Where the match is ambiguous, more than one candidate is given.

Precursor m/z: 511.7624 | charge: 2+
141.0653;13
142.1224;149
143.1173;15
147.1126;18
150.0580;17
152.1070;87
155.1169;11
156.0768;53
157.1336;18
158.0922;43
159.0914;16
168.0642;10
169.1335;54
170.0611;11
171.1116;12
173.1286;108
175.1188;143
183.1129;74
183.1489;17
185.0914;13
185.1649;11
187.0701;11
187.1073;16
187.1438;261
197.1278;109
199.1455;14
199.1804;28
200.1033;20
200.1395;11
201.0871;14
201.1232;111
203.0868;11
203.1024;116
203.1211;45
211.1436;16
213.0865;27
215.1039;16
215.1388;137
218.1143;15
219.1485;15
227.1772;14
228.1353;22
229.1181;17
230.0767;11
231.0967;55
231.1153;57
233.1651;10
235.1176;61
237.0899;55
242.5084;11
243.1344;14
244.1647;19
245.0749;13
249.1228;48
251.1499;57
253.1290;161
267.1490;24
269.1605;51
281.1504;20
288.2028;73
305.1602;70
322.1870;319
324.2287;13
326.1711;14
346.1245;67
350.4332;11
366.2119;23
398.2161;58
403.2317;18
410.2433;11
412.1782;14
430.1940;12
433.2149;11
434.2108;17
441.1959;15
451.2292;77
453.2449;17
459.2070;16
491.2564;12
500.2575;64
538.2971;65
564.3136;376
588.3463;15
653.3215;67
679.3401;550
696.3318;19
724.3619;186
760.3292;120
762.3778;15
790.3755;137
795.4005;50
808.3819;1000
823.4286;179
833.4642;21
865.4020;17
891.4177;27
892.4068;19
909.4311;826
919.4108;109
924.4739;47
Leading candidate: LTEDLEFR
Posterior probability: 99%
Could also be: none
Modifications: none | Theoretical neutral mass: 1021.5080 Da | Precursor mass error: +2.2 ppm | Intensity explained: 62% | Bond coverage: 7 of 7 | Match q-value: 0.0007 | Source protein: Lamin-B1 (LMNB1, P20700) | Precursor neutral mass: 1021.510 Da | Specificity: one end was not made by the enzyme | Order taken from the database: none
Fragment assignments: y1-17 158.0922; y1 175.1188; a2 187.1438; b2-18 197.1278; internal-DL-28 201.1232; internal-TE-28 203.1024; internal-TE-18 213.0865; b2 215.1388; internal-DL 229.1181; internal-TE 231.0967; internal-LE 243.1344; internal-ED 245.0749; y2-17 305.1602; y2 322.1870; b3-18 326.1711; internal-TED 346.1245; y3-18 433.2149; b4-18 441.1959; y3 451.2292; b4 459.2070; y4 564.3136; y5 679.3401; y6-18 790.3755; y6 808.3819; y7-18 891.4177; y7-17 892.4068; y7 909.4311

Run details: The sample was taken from Homo sapiens. Sample conditions: strain: LS174T; material: colon epithelial cell line. The proteins underwent trypsin digestion. The mass spectrometer was Q Exactive. Note that fragments of known charge are reported as if singly charged.